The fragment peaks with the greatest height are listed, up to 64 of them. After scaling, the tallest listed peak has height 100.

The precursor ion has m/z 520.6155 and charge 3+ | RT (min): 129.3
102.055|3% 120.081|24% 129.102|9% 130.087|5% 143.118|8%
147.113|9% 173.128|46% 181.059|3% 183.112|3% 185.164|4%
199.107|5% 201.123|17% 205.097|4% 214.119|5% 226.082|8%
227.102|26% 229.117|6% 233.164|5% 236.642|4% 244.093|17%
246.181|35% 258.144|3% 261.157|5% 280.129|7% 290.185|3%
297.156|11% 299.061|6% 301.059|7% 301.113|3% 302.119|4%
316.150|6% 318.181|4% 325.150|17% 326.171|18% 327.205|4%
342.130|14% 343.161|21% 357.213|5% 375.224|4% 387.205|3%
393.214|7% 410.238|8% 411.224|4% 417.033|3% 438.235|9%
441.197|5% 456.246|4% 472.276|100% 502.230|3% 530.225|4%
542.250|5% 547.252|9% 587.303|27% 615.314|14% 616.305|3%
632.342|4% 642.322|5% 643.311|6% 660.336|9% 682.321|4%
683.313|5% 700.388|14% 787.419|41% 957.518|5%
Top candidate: ENVIFGISLDPEVK
P(correct): 0.99
Intensity explained: 82% | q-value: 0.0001 | Species: Mus musculus | Neutral mass: 1558.825 Da
Interpreted peaks:
102.055|3%[a1] 120.081|24%[F immonium] 129.102|9%[y1-18] 130.087|5%[y1-17] 143.118|8%[unknown]
147.113|9%[y1] 173.128|46%[int(IS-28)] 181.059|3%[unknown] 183.112|3%[int(IS-18)] 185.164|4%[unknown]
199.107|5%[int(PE-28)] 201.123|17%[int(IS)] 205.097|4%[int(FG)] 214.119|5%[int(NV)] 226.082|8%[b2-18]
227.102|26%[int(PE)] 229.117|6%[int(LD)] 233.164|5%[int(IF-28)] 236.642|4%[y4(2+)] 244.093|17%[b2]
246.181|35%[y2] 258.144|3%[int(GIS)] 261.157|5%[int(IF)] 280.129|7%[unknown] 290.185|3%[unknown]
297.156|11%[unknown] 299.061|6%[unknown] 301.059|7%[unknown] 301.113|3%[unknown] 302.119|4%[unknown]
316.150|6%[int(SLD)] 318.181|4%[int(IFG)] 325.150|17%[b3-18] 326.171|18%[int(LDP)] 327.205|4%[int(NVI)]
342.130|14%[int(DPE)] 343.161|21%[b3] 357.213|5%[y3-18] 375.224|4%[y3] 387.205|3%[unknown]
393.214|7%[unknown] 410.238|8%[unknown] 411.224|4%[unknown] 417.033|3%[unknown] 438.235|9%[b4-18]
441.197|5%[int(DPEV)] 456.246|4%[b4] 472.276|100%[y4] 502.230|3%[unknown] 530.225|4%[unknown]
542.250|5%[unknown] 547.252|9%[unknown] 587.303|27%[y5] 615.314|14%[unknown] 616.305|3%[unknown]
632.342|4%[a6] 642.322|5%[b6-18] 643.311|6%[b6-17] 660.336|9%[b6] 682.321|4%[unknown]
683.313|5%[unknown] 700.388|14%[y6] 787.419|41%[y7] 957.518|5%[y9]

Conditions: The origin of the sample is Mus musculus. Recorded for this sample: genotype: wild type; material: kidney; extract: integral membrane fraction (carbonate-extracted); time: adult. The protease here was trypsin.